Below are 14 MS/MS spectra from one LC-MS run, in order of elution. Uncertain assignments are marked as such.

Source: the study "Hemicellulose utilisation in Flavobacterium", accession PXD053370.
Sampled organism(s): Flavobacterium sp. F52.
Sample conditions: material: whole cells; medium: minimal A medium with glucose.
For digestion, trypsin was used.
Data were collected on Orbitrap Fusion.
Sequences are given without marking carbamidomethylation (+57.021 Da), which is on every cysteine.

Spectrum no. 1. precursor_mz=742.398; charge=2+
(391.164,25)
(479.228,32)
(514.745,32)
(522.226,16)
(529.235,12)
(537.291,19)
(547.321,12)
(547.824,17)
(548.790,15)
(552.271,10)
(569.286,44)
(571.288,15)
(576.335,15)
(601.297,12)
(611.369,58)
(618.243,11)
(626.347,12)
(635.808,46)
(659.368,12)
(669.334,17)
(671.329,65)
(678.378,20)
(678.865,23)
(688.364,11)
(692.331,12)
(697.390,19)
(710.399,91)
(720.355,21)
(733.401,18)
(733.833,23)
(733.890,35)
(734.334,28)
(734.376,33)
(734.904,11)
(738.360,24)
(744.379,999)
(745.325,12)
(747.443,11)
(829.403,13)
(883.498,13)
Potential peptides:
#1 M[Oxidation]DKPIHGITQISK (90%)
Assignments: 710.399: precursor-CH4SO^2; 611.369: y11^2; 569.286: b10^2; 733.890: precursor-NH3^2; 391.164: b3; 738.360: b6; 720.355: b6-H2O; 733.401: precursor-H2O^2; 576.335: y5; 883.498: y8; 601.297: b5; 547.321: y10^2

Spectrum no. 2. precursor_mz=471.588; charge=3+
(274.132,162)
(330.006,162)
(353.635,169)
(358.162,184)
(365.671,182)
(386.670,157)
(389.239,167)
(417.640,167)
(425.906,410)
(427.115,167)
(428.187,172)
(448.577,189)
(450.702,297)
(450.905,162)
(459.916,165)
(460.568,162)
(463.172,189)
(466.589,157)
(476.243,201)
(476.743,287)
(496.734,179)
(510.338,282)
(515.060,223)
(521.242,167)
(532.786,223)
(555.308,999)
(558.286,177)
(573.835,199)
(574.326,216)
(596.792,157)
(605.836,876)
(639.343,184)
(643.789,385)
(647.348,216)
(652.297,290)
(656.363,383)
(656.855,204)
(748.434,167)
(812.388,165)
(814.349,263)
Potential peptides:
#1 TTTTM[Oxidation]LTHHLLK (90%)
Assignments: 555.308: y9^2; 605.836: y10^2; 656.363: y11^2; 510.338: y4; 647.348: y11-H2O^2; 573.835: y10-CH4SO^2; 748.434: y6

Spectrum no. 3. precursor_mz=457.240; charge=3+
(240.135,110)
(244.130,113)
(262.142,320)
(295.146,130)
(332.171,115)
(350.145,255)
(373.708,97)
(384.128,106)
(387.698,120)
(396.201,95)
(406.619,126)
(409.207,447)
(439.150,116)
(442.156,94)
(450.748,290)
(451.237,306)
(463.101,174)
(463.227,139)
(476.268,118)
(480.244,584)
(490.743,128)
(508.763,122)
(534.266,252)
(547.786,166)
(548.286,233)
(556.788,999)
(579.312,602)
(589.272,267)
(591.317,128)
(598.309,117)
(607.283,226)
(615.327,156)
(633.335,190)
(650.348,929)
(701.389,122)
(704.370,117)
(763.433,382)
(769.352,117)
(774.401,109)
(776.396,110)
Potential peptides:
#1 EKPDHLAVAFDK (99%)
Assignments: 556.788: y10^2; 650.348: y6; 579.312: y5; 480.244: y4; 409.207: y3; 763.433: y7; 262.142: y2; 451.237: precursor-H2O^3; 450.748: y8^2; 589.272: b5-H2O; 350.145: int(PDH); 534.266: int(PDHLA); 607.283: b5; 633.335: int(PDHLAV); 547.786: y10-H2O^2; 463.227: int(PDHL); 244.130: y2-H2O; 240.135: b2-H2O; 373.708: y7-NH3^2; 396.201: b7^2

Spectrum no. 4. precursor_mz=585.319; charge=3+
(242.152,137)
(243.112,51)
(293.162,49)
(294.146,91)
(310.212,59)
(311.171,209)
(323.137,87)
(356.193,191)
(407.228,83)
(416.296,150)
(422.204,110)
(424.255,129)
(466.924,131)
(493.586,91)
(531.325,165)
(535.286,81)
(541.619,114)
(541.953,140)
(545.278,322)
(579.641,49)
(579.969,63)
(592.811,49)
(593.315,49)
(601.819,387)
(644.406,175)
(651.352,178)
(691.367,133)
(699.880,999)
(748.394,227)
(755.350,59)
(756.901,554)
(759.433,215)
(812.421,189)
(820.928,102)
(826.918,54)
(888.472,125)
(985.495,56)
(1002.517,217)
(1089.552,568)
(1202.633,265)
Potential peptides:
#1 IQNPVISNEDLDKIR (99%)
Assignments: 699.880: y12^2; 1089.552: y9; 756.901: y13^2; 601.819: y10^2; 545.278: y9^2; 1202.633: y10; 748.394: y13-NH3^2; 1002.517: y8; 759.433: y6; 311.171: int(NPV); 356.193: b3; 812.421: y14-NH3^2; 651.352: y11^2; 644.406: y5; 531.325: y4; 416.296: y3; 691.367: y12-NH3^2; 466.924: y12^3; 424.255: int(NPVI); 888.472: y7; 820.928: y14^2; 535.286: b5-NH3; 310.212: int(PVI); 985.495: y8-NH3; 579.641: precursor-NH3^3; 593.315: y10-H2O^2 isotope; 592.811: y10-H2O^2

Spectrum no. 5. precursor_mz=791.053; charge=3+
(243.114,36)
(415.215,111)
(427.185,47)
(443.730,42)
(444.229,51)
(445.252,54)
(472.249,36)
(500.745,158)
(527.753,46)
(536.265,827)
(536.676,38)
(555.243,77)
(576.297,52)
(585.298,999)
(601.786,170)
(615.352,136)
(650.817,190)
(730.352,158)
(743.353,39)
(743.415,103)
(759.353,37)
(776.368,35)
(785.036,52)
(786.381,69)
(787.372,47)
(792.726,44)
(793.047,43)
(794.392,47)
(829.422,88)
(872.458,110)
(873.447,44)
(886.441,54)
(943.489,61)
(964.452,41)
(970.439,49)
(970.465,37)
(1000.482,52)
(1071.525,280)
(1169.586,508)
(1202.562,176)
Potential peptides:
#1 RIDDVMVGNAMPEAEQGLNVGR (99%)
Assignments: 585.298: y11^2; 536.265: b10^2; 1169.586: y11; 1071.525: b10; 650.817: y12^2; 1202.562: b11; 601.786: b11^2; 500.745: b9^2; 730.352: b6; 615.352: y6; 415.215: b7^2; 872.458: y8; 743.415: y7; 829.422: b7; 555.243: int(PEAEQ); 943.489: y9; 445.252: y4; 886.441: b8; 1000.482: b9; 576.297: y11-H2O^2; 785.036: precursor-H2O^3; 527.753: b10-NH3^2; 443.730: b8^2; 743.353: y14^2; 472.249: y9^2

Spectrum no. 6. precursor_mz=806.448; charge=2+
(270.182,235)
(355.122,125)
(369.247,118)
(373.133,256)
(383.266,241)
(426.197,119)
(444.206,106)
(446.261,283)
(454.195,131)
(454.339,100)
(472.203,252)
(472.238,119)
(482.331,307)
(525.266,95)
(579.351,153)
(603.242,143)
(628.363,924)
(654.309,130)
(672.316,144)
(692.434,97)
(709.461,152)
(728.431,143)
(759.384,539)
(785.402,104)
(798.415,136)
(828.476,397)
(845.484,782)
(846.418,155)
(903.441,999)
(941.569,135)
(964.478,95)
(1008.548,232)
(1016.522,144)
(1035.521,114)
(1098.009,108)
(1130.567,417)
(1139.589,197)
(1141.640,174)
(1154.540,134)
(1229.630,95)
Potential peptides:
#1 SVGEVAEITVPNGVLK (60%)
Assignments: 672.316: b7; 654.309: b7-H2O; 472.238: b5; 785.402: b8; 525.266: b6-H2O

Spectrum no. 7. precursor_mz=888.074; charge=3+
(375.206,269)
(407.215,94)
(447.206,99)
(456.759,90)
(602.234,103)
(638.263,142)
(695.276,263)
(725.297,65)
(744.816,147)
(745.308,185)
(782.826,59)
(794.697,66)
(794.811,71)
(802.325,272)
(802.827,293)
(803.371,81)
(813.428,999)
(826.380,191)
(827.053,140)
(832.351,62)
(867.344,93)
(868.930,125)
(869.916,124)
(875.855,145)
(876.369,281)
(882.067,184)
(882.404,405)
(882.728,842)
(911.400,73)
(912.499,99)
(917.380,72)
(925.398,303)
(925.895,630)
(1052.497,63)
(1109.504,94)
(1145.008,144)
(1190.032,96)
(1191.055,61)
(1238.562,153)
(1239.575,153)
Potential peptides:
#1 WPYDYSNPNHDVDFVPQNVPMK (99%)
Assignments: 813.428: y7; 925.895: b15^2 isotope; 882.404: precursor-NH3^3; 925.398: b15^2; 802.827: b13^2 isotope; 802.325: b13^2; 375.206: y3; 695.276: b11^2; 882.067: precursor-H2O^3; 1238.562: y21^2; 744.816: b12^2; 875.855: b14^2; 868.930: y15^2; 447.206: b3; 912.499: y8; 1190.032: y20^2; 407.215: y7^2; 867.344: b14-NH3^2; 456.759: y8^2; 725.297: b5

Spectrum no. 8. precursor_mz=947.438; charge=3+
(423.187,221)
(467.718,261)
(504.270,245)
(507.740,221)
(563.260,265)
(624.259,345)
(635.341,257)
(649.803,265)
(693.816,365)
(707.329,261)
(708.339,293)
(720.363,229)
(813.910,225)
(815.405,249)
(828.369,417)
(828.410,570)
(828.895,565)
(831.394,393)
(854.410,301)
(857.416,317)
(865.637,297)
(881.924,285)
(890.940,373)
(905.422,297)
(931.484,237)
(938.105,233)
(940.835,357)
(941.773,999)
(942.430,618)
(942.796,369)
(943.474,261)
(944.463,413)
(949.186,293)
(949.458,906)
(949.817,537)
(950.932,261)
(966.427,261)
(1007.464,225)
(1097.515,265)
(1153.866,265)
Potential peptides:
#1 VEEHENFKGTLEELGNWSFDGSSTK (60%)
Assignments: 941.773: precursor-NH3^3; 828.410: b14^2; 828.369: y8; 624.259: b5; 905.422: b16-NH3^2; 649.803: y12^2; 707.329: b12^2

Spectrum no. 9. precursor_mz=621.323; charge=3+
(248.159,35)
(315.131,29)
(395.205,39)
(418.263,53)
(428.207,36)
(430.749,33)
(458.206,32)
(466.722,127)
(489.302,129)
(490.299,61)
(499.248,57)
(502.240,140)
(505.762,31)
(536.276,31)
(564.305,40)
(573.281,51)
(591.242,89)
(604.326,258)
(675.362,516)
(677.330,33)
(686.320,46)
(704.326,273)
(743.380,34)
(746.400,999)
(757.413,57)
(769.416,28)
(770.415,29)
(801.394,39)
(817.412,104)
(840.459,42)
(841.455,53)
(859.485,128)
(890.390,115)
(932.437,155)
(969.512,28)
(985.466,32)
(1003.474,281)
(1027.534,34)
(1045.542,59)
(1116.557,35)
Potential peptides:
#1 MNKSELIDAIAADAGITK as its M+1 isotope (85%)
Assignments: 746.400: y8; 675.362: y7; 604.326: y6; 489.302: y5; 859.485: y9; 1045.542: y11; 418.263: y4; 686.320: b6-NH3; 248.159: y2; 1027.534: y11-H2O; 985.466: b9-NH3; 315.131: int(ADAG)

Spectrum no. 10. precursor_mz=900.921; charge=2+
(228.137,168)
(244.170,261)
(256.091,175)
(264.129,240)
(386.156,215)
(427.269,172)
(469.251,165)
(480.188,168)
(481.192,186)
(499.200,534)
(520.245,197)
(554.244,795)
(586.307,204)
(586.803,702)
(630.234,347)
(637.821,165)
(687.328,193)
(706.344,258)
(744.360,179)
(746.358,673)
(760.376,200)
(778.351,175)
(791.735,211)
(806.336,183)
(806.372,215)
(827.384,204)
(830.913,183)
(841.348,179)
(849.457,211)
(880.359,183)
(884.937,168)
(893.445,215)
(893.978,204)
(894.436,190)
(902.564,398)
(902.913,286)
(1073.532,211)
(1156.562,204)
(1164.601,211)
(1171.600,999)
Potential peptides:
#1 FYMGMPIETQIDMPK (90%)
Assignments: 1171.600: y10; 499.200: b4; 630.234: b5; 244.170: y2; 586.307: y10^2; 827.384: y14^2; 481.192: b4-H2O

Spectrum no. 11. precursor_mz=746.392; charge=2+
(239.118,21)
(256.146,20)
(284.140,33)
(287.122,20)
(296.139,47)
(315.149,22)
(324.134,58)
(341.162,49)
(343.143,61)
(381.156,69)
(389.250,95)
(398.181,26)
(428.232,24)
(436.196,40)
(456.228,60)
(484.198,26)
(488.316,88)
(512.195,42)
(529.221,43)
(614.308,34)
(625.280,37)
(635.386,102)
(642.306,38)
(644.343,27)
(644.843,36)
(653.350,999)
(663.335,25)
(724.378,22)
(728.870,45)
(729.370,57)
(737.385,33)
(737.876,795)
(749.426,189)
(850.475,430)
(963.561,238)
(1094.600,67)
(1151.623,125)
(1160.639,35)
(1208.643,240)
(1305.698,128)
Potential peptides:
#1 WPGGMLTNFVTIR (99%)
Assignments: 653.350: y12^2; 737.876: precursor-NH3^2; 850.475: y7; 1208.643: y11; 963.561: y8; 749.426: y6; 1305.698: y12; 1151.623: y10; 635.386: y5; 389.250: y3; 488.316: y4; 1094.600: y9; 343.143: int(PGGM); 456.228: int(PGGML); 341.162: b3; 529.221: b5; 642.306: b6; 644.843: y12-NH3^2; 614.308: a6; 737.385: precursor-H2O^2; 284.140: b2; 644.343: y12-H2O^2; 398.181: b4; 256.146: a2

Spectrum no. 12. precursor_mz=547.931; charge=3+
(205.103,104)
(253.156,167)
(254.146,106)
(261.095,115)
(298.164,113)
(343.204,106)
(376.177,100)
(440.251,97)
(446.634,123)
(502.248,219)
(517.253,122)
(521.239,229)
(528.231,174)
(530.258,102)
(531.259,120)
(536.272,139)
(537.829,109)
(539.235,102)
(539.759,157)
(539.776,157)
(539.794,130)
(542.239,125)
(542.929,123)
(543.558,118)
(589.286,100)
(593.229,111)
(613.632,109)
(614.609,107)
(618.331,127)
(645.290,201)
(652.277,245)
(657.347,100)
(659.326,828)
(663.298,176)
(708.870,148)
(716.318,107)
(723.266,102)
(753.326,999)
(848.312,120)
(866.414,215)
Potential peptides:
#1 ESAFIDLLTMEMNK (90%)
Assignments: 753.326: y6; 652.277: y5; 521.239: y4; 866.414: y7; 645.290: b6-H2O; 663.298: b6; 530.258: b5-H2O

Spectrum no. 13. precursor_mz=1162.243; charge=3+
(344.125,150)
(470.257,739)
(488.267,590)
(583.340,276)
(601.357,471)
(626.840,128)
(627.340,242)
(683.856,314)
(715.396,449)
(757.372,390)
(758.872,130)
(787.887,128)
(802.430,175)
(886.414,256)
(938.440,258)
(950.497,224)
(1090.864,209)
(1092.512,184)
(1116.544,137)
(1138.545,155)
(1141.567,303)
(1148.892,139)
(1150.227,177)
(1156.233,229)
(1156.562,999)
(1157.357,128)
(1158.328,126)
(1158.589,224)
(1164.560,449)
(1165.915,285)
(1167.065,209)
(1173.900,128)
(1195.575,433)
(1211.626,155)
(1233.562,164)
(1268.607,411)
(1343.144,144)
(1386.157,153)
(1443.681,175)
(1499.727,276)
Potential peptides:
#1 TLSSVINSFFGTNQLSQFM[Oxidation]DQTNPLAEITHK (90%)
Assignments: 1156.562: precursor-NH3^3; 470.257: b5-H2O; 488.267: b5; 601.357: b6; 715.396: b7; 1268.607: y22^2; 757.372: y13^2; 683.856: y12^2; 583.340: b6-H2O; 938.440: y16^2; 886.414: y15-NH3^2; 627.340: y5; 1156.233: precursor-H2O^3; 1090.864: y29^3; 802.430: b8

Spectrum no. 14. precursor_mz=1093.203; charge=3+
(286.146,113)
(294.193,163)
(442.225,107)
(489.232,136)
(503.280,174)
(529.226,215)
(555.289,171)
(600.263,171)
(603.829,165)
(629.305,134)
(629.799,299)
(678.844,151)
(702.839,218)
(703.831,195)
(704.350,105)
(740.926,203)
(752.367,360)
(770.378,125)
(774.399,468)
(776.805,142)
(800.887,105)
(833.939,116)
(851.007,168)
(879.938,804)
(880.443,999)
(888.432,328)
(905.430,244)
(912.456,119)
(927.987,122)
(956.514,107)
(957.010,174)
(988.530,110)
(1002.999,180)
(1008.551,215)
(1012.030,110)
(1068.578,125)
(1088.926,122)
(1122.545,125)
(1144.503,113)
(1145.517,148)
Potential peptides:
#1 DAVDQAGADTSIIFVPPAFAADAIM[Oxidation]EAADAGIK (60%)
Assignments: 774.399: y8; 529.226: b5; 503.280: y5; 600.263: b6; 1144.503: b12